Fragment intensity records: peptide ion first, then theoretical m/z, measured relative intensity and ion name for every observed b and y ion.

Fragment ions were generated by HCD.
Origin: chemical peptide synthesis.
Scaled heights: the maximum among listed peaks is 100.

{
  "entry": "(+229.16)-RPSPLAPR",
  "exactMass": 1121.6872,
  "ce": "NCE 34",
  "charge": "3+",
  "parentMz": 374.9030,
  "x": [136.5895, 175.1190, 193.6393, 272.1717, 277.1765, 285.6817, 334.2081, 343.2088, 386.2713, 390.7501, 426.2687, 456.2929, 474.7950, 553.3456, 640.3777, 737.4304, 780.4929, 851.5300],
  "int": [2.0, 49.0, 26.0, 18.0, 33.0, 16.0, 4.0, 51.0, 7.0, 46.0, 80.0, 46.0, 6.0, 100.0, 7.0, 20.0, 4.0, 2.0],
  "assignment": ["y2(2+)", "y1", "b1(2+)", "y2", "y5(2+)", "b3(2+)", "b4(2+)", "y3", "b1", "b5(2+)", "b6(2+)", "y4", "b7(2+)", "y5", "y6", "y7", "b5", "b6"]
}

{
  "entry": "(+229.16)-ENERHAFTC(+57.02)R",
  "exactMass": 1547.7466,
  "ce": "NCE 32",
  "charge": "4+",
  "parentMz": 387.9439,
  "x": [175.1190, 292.1365, 299.1576, 322.8367, 335.1496, 359.2128, 379.7034, 436.1973, 448.2328, 473.2557, 474.2350, 483.7514, 538.7563, 557.2856, 583.2657, 595.7778, 602.2983, 654.3028, 758.3994, 791.3617],
  "int": [30.0, 2.0, 27.0, 3.0, 41.0, 11.0, 73.0, 100.0, 88.0, 8.0, 6.0, 62.0, 3.0, 9.0, 31.0, 3.0, 11.0, 11.0, 16.0, 2.0],
  "assignment": ["y1", "y4(2+)", "b5(3+)", "b6(3+)", "y2", "b1", "b4(2+)", "y3", "b5(2+)", "b2", "y7(2+)", "b6(2+)", "y8(2+)", "b7(2+)", "y4", "y9(2+)", "b3", "y5", "b4", "y6"]
}

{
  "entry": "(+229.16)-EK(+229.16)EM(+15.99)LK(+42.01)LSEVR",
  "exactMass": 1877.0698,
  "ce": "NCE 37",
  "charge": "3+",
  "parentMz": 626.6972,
  "x": [175.1190, 274.1874, 358.7390, 359.2128, 403.2299, 423.2603, 490.2620, 496.7780, 553.3200, 603.3461, 638.3728, 694.9148, 738.4308, 773.4516, 802.9521, 845.5133, 852.4863, 886.5356],
  "int": [45.0, 100.0, 5.0, 10.0, 3.0, 27.0, 10.0, 6.0, 4.0, 17.0, 19.0, 9.0, 4.0, 11.0, 8.0, 3.0, 3.0, 8.0],
  "assignment": ["y1", "y2", "b2(2+)", "b1", "y3", "b3(2+)", "y4", "b4(2+)", "b5(2+)", "y5", "b6(2+)", "b7(2+)", "b8(2+)", "y6", "b9(2+)", "b3", "b10(2+)", "y7"]
}